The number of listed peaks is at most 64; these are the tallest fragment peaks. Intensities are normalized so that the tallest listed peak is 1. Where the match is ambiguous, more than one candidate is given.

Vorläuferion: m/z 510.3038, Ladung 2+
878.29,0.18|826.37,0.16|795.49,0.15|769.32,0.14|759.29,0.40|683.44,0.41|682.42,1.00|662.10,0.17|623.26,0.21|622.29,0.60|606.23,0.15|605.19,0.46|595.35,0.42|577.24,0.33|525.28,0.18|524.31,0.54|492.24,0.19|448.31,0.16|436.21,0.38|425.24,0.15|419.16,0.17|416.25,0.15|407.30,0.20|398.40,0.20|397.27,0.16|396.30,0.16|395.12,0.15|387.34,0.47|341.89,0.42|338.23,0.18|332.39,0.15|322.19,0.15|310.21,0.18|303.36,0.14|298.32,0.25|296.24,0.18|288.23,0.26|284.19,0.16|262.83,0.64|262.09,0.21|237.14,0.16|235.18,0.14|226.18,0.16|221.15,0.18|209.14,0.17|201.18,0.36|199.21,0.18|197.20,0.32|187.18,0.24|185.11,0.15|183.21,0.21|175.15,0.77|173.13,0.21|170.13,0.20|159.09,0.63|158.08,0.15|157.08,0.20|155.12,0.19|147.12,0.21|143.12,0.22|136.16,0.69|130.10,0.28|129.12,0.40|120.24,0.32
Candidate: [-17.0265]-QLISAHVLR
Confidence in the match: firm
PTMs: ammonia loss on the N-terminus | Formula: C46H78N14O12 | Precursor error: +0.7 ppm | Matched intensity: 38% | Protein: E3 ubiquitin-protein ligase UBR4 (Ubr4, A2AN08) | Position in protein: 1885-1893 | Organism: Mus musculus
Ion assignments:
y1: 175.15
a2: 197.20
y4++: 262.83
y2: 288.23
y5++: 298.32
a3: 310.21
b3: 338.23
y6++: 341.89
y3: 387.34
y7++: 398.40
b4-H2O: 407.30
b4: 425.24
y4: 524.31
y4 M+1: 525.28
y5: 595.35
y6: 682.42
y6 M+1: 683.44
y7: 795.49

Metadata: The material is from Mus musculus. Experimental condition: material: spinal cord lysate; extract: SDS-PAGE gel slice, in-gel trypsin digest. The instrument used was Orbitrap Fusion Lumos. Fragment tolerance: 0.5 m/z.